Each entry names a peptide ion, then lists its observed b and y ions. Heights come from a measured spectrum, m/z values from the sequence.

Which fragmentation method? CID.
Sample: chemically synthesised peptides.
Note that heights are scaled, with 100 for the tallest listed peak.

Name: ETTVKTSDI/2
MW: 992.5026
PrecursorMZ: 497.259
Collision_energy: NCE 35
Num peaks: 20
132.102 1 y(1)
231.098 5 b(2)
247.129 25 y(2)
280.158 1 b(5)++
282.155 1 y(5)++
332.145 2 b(3)
334.161 6 y(3)
374.198 1 b(7)++
382.213 11 y(7)++
431.214 8 b(4)
431.711 8 b(8)++
435.209 17 y(4)
559.309 1 b(5)
563.304 100 y(5)
660.356 1 b(6)
662.372 11 y(6)
747.388 2 b(7)
763.420 20 y(7)
862.415 10 b(8)
864.467 1 y(8)

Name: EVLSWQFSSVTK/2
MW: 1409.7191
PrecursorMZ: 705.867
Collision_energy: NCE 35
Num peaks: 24
229.118 10 b(2)
248.160 16 y(2)
342.202 11 b(3)
347.229 12 y(3)
429.234 9 b(4)
434.261 36 y(4)
491.753 11 y(8)++
521.293 54 y(5)
535.269 15 y(9)++
591.811 72 y(10)++
615.314 10 b(5)
641.346 7 y(11)++
668.361 80 y(6)
743.372 7 b(6)
796.420 100 y(7)
890.441 8 b(7)
977.473 11 b(8)
982.499 65 y(8)
1064.505 5 b(9)
1069.531 66 y(9)
1163.573 6 b(10)
1182.615 36 y(10)
1264.621 6 b(11)
1281.684 3 y(11)

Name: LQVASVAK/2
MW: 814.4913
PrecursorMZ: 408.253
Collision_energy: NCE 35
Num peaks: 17
147.113 1 y(1)
202.629 1 y(4)++
218.150 1 y(2)
238.147 1 y(5)++
242.150 43 b(2)
287.682 1 y(6)++
317.218 1 y(3)
341.218 9 b(3)
351.711 4 y(7)++
404.250 1 y(4)
412.255 1 b(4)
475.287 23 y(5)
499.287 1 b(5)
574.356 100 y(6)
598.356 1 b(6)
669.393 1 b(7)
702.414 4 y(7)

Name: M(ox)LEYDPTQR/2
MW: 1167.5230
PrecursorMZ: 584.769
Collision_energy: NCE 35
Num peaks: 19
175.119 2 y(1)
251.143 1 y(4)++
261.127 38 b(2)
303.178 2 y(2)
390.169 56 b(3)
390.188 56 y(6)++
404.225 2 y(3)
454.709 2 y(7)++
501.278 80 y(4)
511.251 1 y(8)++
553.233 61 b(4)
616.305 43 y(5)
668.260 39 b(5)
765.312 1 b(6)
779.368 100 y(6)
866.360 1 b(7)
908.411 74 y(7)
994.419 5 b(8)
1021.495 4 y(8)

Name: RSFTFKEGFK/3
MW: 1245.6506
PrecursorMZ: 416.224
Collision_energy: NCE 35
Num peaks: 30
122.574 1 b(2)++
147.113 20 y(1)
176.105 1 y(3)++
196.108 1 b(3)++
244.140 7 b(2)
246.632 3 b(4)++
294.181 6 y(2)
304.674 18 y(5)++
320.166 1 b(5)++
351.203 46 y(3)
378.208 16 y(6)++
384.214 7 b(6)++
391.209 39 b(3)
428.732 5 y(7)++
448.735 42 b(7)++
477.246 12 b(8)++
480.245 87 y(4)
492.257 71 b(4)
502.266 5 y(8)++
545.782 3 y(9)++
550.780 31 b(9)++
608.340 40 y(5)
639.325 100 b(5)
755.409 12 y(6)
767.420 10 b(6)
856.456 2 y(7)
896.462 2 b(7)
953.484 1 b(8)
1003.525 1 y(8)
1090.557 1 y(9)

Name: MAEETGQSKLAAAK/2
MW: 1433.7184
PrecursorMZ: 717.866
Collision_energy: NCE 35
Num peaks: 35
203.085 1 b(2)
218.150 6 y(2)
289.187 14 y(3)
332.127 15 b(3)
360.224 21 y(4)
408.751 1 y(8)++
437.261 2 y(9)++
461.170 14 b(4)
473.308 20 y(5)
481.716 1 b(9)++
487.785 20 y(10)++
538.258 2 b(10)++
552.306 39 y(11)++
562.218 9 b(5)
573.777 4 b(11)++
601.403 17 y(6)
609.295 7 b(12)++
616.828 78 y(12)++
619.239 5 b(6)
644.814 5 b(13)++
652.346 48 y(13)++
688.435 43 y(7)
747.298 8 b(7)
816.494 20 y(8)
834.330 8 b(8)
873.515 100 y(9)
962.425 7 b(9)
974.563 92 y(10)
1075.509 18 b(10)
1103.605 33 y(11)
1146.546 25 b(11)
1217.583 29 b(12)
1232.648 15 y(12)
1288.620 32 b(13)
1303.685 2 y(13)

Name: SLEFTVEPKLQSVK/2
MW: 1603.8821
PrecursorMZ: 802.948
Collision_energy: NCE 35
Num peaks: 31
246.181 1 y(2)
330.166 14 b(3)
333.213 7 y(3)
400.255 3 y(7)++
461.272 7 y(4)
477.234 9 b(4)
514.311 4 y(9)++
516.274 2 b(9)++
564.835 16 y(10)++
574.356 18 y(5)
578.282 9 b(5)
636.845 6 b(11)++
638.369 74 y(11)++
677.350 5 b(6)
680.361 3 b(12)++
702.890 68 y(12)++
729.896 2 b(13)++
759.432 6 y(13)++
799.504 1 y(7)
806.393 2 b(7)
903.446 1 b(8)
928.546 100 y(8)
1027.615 68 y(9)
1031.541 1 b(9)
1128.662 61 y(10)
1144.625 7 b(10)
1272.683 9 b(11)
1275.731 20 y(11)
1359.715 5 b(12)
1404.773 6 y(12)
1458.784 8 b(13)

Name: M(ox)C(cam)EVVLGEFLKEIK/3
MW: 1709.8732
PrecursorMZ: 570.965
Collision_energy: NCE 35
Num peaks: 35
195.123 1 y(3)++
259.171 1 y(4)++
260.197 34 y(2)
308.073 15 b(2)
315.713 1 y(5)++
389.239 14 y(3)
389.247 14 y(6)++
437.116 12 b(3)
453.768 2 y(7)++
482.279 29 y(8)++
517.334 9 y(4)
536.184 13 b(4)
538.821 32 y(9)++
588.355 43 y(10)++
630.419 9 y(5)
635.253 14 b(5)
637.890 68 y(11)++
661.828 2 b(11)++
702.411 100 y(12)++
726.349 67 b(12)++
748.337 9 b(6)
777.487 8 y(6)
782.426 37 y(13)++
782.891 37 b(13)++
805.358 4 b(7)
906.529 3 y(7)
934.401 8 b(8)
963.551 11 y(8)
1076.635 3 y(9)
1081.469 3 b(9)
1175.703 1 y(10)
1194.553 6 b(10)
1274.772 1 y(11)
1322.648 1 b(11)
1451.691 1 b(12)

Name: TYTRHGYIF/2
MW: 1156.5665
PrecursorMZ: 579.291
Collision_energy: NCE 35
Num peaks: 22
166.086 1 y(1)
265.118 2 b(2)
279.170 7 y(2)
330.167 1 b(5)++
358.677 3 b(6)++
366.166 1 b(3)
396.711 1 y(6)++
440.209 69 b(7)++
442.234 1 y(3)
447.235 7 y(7)++
496.751 100 b(8)++
499.255 1 y(4)
522.267 6 b(4)
528.767 3 y(8)++
636.314 4 y(5)
659.326 7 b(5)
716.347 6 b(6)
792.415 2 y(6)
879.411 25 b(7)
893.463 13 y(7)
992.495 4 b(8)
1056.526 1 y(8)

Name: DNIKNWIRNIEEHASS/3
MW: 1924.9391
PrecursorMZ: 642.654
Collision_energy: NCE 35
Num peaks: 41
193.082 1 y(2)
201.093 1 y(4)++
230.077 14 b(2)
236.132 1 b(4)++
264.119 3 y(3)
293.153 1 b(5)++
330.135 1 y(6)++
343.161 6 b(3)
386.193 1 b(6)++
401.178 7 y(4)
471.256 2 b(4)
520.785 7 b(8)++
521.749 5 y(9)++
530.221 12 y(5)
577.807 7 b(9)++
578.291 7 y(10)++
585.299 8 b(5)
634.349 7 b(10)++
659.263 4 y(6)
671.331 8 y(11)++
698.870 22 b(11)++
728.352 40 y(12)++
763.392 98 b(12)++
771.378 6 b(6)
772.347 4 y(7)
792.400 58 y(13)++
831.921 100 b(13)++
848.942 25 y(14)++
867.440 40 b(14)++
884.462 2 b(7)
886.390 4 y(8)
905.963 1 y(15)++
910.956 27 b(15)++
1040.564 1 b(8)
1042.491 2 y(9)
1154.607 1 b(9)
1155.575 1 y(10)
1267.691 1 b(10)
1341.655 1 y(11)
1396.733 1 b(11)
1525.776 1 b(12)

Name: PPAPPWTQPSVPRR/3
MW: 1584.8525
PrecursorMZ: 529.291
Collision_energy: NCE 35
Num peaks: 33
175.119 3 y(1)
195.113 5 b(2)
214.640 1 y(3)++
264.174 1 y(4)++
266.150 9 b(3)
307.690 1 y(5)++
331.220 1 y(2)
356.217 10 y(6)++
363.203 3 b(4)
420.246 1 y(7)++
428.273 10 y(3)
460.255 1 b(5)
470.770 4 y(8)++
527.341 1 y(4)
563.809 4 y(9)++
612.336 32 y(10)++
614.373 2 y(5)
646.335 4 b(6)
660.862 51 y(11)++
696.381 26 y(12)++
706.378 6 b(13)++
711.426 9 y(6)
744.907 100 y(13)++
747.382 3 b(7)
839.485 1 y(7)
875.441 5 b(8)
940.532 1 y(8)
972.494 1 b(9)
1059.526 1 b(10)
1126.612 1 y(9)
1158.594 1 b(11)
1223.664 1 y(10)
1255.647 1 b(12)

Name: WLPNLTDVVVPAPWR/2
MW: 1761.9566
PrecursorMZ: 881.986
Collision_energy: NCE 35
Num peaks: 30
300.171 1 b(2)
361.198 1 y(2)
397.223 1 b(3)
458.251 4 y(3)
462.277 1 y(8)++
511.266 1 b(4)
529.288 1 y(4)
570.314 1 y(10)++
624.350 2 b(5)
626.341 50 y(5)
725.398 22 b(6)
725.409 22 y(6)
732.404 100 y(13)++
788.946 1 y(14)++
824.478 10 y(7)
840.425 3 b(7)
923.546 4 y(8)
939.493 4 b(8)
1038.562 14 b(9)
1038.573 14 y(9)
1137.630 24 b(10)
1139.621 9 y(10)
1234.683 1 b(11)
1252.705 1 y(11)
1305.720 3 b(12)
1366.748 1 y(12)
1402.773 1 b(13)
1463.801 7 y(13)
1576.885 1 y(14)
1588.852 1 b(14)

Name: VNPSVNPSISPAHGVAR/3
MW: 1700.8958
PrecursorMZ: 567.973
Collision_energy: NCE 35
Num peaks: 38
173.116 1 y(3)++
175.119 1 y(1)
201.627 1 y(4)++
214.119 7 b(2)
246.156 1 y(2)
270.156 1 y(5)++
311.171 1 b(3)
345.224 1 y(3)
354.201 1 y(7)++
397.717 1 y(8)++
398.203 1 b(4)
402.246 1 y(4)
454.259 1 y(9)++
497.272 68 b(5)
539.305 1 y(5)
546.301 3 y(11)++
603.323 5 y(12)++
610.342 1 y(6)
611.315 1 b(6)
650.836 1 b(13)++
652.857 2 y(13)++
679.347 1 b(14)++
696.373 2 y(14)++
707.395 1 y(7)
708.367 1 b(7)
728.881 1 b(15)++
744.900 100 y(15)++
764.399 1 b(16)++
794.427 1 y(8)
795.400 1 b(8)
801.921 1 y(16)++
907.511 1 y(9)
908.484 1 b(9)
994.543 1 y(10)
995.516 1 b(10)
1091.596 1 y(11)
1092.568 1 b(11)
1205.639 1 y(12)

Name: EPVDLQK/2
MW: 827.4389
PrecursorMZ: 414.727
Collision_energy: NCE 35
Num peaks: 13
147.113 22 y(1)
227.103 10 b(2)
252.145 1 y(4)++
275.171 36 y(2)
301.679 12 y(5)++
326.171 1 b(3)
350.205 2 y(6)++
388.255 25 y(3)
503.282 100 y(4)
554.282 1 b(5)
602.351 40 y(5)
682.341 2 b(6)
699.404 6 y(6)